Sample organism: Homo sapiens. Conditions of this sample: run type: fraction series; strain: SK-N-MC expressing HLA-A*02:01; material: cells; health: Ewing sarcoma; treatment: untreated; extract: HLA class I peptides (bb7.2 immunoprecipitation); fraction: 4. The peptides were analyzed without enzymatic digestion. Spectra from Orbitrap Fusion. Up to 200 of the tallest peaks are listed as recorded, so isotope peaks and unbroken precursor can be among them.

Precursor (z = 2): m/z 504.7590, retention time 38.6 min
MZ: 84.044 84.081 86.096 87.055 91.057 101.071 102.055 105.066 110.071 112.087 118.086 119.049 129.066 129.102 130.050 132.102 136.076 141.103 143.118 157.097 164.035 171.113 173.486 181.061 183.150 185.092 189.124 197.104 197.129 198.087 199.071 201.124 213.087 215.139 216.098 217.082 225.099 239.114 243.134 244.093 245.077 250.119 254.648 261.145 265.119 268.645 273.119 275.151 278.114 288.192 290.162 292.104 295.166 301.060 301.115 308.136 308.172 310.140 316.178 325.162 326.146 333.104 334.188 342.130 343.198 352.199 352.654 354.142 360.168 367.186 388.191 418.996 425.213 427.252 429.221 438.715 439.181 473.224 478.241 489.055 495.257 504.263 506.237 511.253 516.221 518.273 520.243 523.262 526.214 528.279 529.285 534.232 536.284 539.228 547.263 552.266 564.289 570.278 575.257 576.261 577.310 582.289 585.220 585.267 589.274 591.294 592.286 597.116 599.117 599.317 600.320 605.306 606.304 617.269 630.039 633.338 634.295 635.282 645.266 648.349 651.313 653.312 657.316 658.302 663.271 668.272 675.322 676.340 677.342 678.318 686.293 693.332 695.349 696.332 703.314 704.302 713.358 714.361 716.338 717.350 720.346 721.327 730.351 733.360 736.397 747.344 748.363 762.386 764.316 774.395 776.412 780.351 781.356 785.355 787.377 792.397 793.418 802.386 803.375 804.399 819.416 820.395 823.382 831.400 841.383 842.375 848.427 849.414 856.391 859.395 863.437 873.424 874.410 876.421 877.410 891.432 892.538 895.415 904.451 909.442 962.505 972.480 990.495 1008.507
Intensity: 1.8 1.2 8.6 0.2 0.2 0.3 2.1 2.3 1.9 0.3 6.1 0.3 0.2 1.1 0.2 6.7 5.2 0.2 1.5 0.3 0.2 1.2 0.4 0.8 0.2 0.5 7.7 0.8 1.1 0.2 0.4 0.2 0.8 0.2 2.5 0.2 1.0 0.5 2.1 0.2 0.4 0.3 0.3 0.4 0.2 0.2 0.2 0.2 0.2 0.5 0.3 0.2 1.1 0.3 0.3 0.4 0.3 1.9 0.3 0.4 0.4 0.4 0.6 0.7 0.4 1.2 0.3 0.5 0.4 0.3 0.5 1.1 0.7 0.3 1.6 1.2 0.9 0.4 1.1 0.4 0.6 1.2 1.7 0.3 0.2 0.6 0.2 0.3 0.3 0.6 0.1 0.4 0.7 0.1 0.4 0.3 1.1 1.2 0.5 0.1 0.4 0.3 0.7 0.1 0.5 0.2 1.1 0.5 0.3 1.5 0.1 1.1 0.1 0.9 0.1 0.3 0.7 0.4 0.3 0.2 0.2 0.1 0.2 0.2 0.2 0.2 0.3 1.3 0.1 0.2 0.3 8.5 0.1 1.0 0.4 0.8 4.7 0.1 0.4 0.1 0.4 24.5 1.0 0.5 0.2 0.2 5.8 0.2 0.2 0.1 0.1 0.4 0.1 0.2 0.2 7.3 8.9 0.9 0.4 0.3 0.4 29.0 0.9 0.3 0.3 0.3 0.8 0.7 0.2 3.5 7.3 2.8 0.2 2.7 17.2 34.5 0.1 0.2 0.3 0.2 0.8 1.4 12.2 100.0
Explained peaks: 118.086 [y1 +V], 189.124 [y2 +A], 288.192 [y3 +V], 736.397 [y6 +RYE], 793.418 [y7 +G], 216.098 [b2 +SQ], 273.119 [b3 +G], 429.221 [b4 +R], 592.286 [b5 +Y], 721.327 [b6 +E], 820.395 [b7 +V], 891.432 [b8 +A], 171.113 [y2-18], 904.451 [y8-17], 198.087 [b2-18], 199.071 [b2-17], 575.257 [b5-17], 703.314 [b6-18], 704.302 [b6-17], 352.654 [b6-17^2], 802.386 [b7-18], 803.375 [b7-17], 873.424 [b8-18], 874.410 [b8-17], 564.289 [a5], 693.332 [a6], 792.397 [a7], 863.437 [a8], 1008.507 [precursor], 506.237 [int(GRYE)], 84.044 [imm(E-18)], 101.071 [imm(Q)], 102.055 [imm(E)], 112.087 [imm(R-17)], 136.076 [imm(Y)], 576.261 [b5-17 M+1]
Best hit: SQGRYEVAV (0.99)
Precursor mass error: -0.2 ppm
Share of listed intensity explained: 67%
Backbone bonds with an ion: 7 of 8
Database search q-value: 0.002